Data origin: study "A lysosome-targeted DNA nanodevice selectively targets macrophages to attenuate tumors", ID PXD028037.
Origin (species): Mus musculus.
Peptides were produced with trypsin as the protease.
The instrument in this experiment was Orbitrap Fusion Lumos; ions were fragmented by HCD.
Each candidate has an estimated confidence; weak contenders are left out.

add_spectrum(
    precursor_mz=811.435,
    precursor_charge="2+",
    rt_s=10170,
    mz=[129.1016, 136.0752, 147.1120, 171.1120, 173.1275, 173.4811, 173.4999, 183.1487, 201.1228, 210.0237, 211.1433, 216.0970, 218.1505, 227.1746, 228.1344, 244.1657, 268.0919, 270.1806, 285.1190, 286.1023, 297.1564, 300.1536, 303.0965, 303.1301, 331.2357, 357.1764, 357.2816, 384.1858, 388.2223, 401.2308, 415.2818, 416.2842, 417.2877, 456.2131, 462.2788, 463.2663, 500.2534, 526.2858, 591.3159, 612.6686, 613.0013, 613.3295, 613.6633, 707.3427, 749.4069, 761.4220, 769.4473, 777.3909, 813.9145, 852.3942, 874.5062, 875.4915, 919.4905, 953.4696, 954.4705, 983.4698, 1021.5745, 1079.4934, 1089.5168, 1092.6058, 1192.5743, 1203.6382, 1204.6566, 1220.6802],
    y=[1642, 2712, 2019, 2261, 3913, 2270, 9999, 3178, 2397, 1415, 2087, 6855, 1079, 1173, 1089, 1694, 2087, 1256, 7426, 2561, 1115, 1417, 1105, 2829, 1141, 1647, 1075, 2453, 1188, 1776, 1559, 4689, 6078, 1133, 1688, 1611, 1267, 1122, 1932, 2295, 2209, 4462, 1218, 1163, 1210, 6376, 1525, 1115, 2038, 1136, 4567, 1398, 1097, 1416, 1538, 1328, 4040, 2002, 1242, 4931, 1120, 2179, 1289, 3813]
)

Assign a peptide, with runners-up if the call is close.
TNSVQAFLGLEMLAK - 0.99

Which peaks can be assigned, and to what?
y1 147.11
y2 218.15
y3 331.24
y4 462.28
y5 591.32
y7 761.42
y8 874.51
y9 1021.57
y10 1092.61
y11 1220.68
b2 216.10
b3 303.13
y1-H2O 129.10
y2-NH3 201.12
y11-NH3 1203.64
b3-H2O 285.12
b3-NH3 286.10
b4-H2O 384.19
internal-GLE 300.15

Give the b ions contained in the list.
b2 and b3.

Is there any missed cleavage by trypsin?
None present.

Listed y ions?
y1, y2, y3, y4, y5, y7, y8, y9, y10 and y11.

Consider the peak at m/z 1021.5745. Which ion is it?
The signal at m/z 1021.5745 is annotated y9: the last 9 residues (FLGLEMLAK), charge 1+.